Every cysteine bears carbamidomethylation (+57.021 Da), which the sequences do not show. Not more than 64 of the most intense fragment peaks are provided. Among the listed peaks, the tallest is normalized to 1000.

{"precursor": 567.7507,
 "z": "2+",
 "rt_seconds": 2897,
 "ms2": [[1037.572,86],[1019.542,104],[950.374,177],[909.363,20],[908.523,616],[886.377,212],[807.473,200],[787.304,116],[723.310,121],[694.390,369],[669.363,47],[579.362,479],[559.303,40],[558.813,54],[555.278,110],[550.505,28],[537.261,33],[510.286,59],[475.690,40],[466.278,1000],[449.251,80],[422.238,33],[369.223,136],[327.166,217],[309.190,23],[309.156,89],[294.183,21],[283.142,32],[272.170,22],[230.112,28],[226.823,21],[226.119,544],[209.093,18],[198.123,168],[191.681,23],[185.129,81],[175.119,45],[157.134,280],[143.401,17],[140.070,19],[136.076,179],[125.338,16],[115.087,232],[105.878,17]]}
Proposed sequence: AIYGM(+15.99)CEFK, probability 0.90
Modifications: oxidation on M5
Calculated mass: 1133.4886 Da
Error: -1.5 ppm
Share of listed intensity explained: 20%
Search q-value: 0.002
Measured neutral mass: 1133.487 Da
Fragment assignments: 136.076 [Y immonium]; 157.134 [a2]; 185.129 [b2]; 294.183 [y2]; 475.690 [y7(2+)]; 723.310 [y6-CH4SO]; 787.304 [y6]; 886.377 [y7-CH4SO]; 950.374 [y7]

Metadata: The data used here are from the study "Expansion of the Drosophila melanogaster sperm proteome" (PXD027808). Species sampled: Drosophila melanogaster. Conditions of this sample: strain: w1118; material: sperm from seminal vesicles; time: 7 days old; medium: cornmeal medium. Enzymatic digestion was performed using trypsin. Recorded on Q Exactive.